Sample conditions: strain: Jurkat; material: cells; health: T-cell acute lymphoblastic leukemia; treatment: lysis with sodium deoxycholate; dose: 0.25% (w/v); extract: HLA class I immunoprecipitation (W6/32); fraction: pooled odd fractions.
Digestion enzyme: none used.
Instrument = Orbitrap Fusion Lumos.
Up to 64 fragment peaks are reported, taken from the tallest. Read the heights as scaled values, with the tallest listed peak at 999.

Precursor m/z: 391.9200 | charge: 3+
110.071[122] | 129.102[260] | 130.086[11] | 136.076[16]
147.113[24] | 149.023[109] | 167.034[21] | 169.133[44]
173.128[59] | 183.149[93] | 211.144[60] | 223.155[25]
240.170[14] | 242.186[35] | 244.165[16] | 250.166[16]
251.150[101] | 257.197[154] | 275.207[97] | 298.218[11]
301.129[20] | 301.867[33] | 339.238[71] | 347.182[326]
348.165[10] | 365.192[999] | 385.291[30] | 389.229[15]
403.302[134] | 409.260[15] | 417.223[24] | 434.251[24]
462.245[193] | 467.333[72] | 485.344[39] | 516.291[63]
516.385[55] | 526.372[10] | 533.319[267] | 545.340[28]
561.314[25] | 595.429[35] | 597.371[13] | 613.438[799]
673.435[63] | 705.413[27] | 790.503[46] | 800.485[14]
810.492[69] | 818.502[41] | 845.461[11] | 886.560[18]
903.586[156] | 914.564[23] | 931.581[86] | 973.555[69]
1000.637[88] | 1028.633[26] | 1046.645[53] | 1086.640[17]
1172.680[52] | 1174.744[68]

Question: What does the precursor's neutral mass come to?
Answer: A neutral mass of 1172.738 Da follows from (m/z − 1.00728) × 3.

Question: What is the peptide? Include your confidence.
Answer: HLNPVPIKKK, confident

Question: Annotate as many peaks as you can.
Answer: [(147.113, "y1"), (275.207, "y2"), (403.302, "y3"), (516.385, "y4"), (613.438, "y5"), (251.150, "b2"), (365.192, "b3"), (462.245, "b4"), (561.314, "b5"), (129.102, "y1-H2O"), (130.086, "y1-NH3"), (257.197, "y2-H2O"), (385.291, "y3-H2O"), (347.182, "b3-H2O"), (348.165, "b3-NH3"), (223.155, "a2"), (434.251, "a4"), (533.319, "a5"), (183.149, "internal PI-CO"), (211.144, "internal PI"), (242.186, "internal IK"), (339.238, "internal PIK"), (467.333, "internal PIKK"), (110.071, "imm(H)")]
Apparently also in the isolation window: SLYHKLREK, charge 3, m/z 391.90; its peaks: y4 545.340, y5 673.435, y6 810.492, y7 973.555, y8 1086.640